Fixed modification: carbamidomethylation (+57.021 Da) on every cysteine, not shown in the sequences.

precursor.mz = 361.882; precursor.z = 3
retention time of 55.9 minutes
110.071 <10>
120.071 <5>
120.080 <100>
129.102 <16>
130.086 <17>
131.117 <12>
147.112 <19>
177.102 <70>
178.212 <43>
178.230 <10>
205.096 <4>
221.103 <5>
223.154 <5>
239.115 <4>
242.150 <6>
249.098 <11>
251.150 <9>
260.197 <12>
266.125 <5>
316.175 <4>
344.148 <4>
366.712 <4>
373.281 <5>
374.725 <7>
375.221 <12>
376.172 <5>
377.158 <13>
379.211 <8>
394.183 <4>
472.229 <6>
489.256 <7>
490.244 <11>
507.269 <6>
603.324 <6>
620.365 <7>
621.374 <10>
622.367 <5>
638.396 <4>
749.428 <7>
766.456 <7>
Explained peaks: y(1) = 147.112, y(2) = 260.197, y(3) = 373.281, y(5) = 638.396, y(6) = 766.456, b(2) = 205.096, y(1)-H2O = 129.102, y(1)-NH3 = 130.086, y(5)-NH3 = 621.374, y(6)-NH3 = 749.428, y(6)-NH3(2+) = 375.221, a(2) = 177.102, HI-CO internal = 223.154, LQ internal = 242.150, HI internal = 251.150, QH internal = 266.125, QHI internal = 379.211, QQH internal = 394.183, LQQH internal = 507.269, imm(H) = 110.071, imm(F) = 120.080
Likeliest peptide: GFLQQHILK
Confidence in the match: high
Mods: none; Molecular formula: C51H82N14O12; Theoretical neutral mass: 1082.6237 Da; Intensity explained: 67%; Cleavages seen: 6 of 8; Stretches of unproven order: G1-F2, Q5-H6

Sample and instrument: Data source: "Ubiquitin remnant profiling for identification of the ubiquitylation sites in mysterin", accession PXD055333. The analysed material came from Homo sapiens. Sample conditions: strain: HEK293T; material: cells; genotype: mysterin RZ finger mutant (H4509A) overexpression; extract: K-ε-GG ubiquitin remnant peptide enrichment. The peptides result from digestion with trypsin. Fragment spectra were generated by HCD and measured on Orbitrap Fusion Lumos.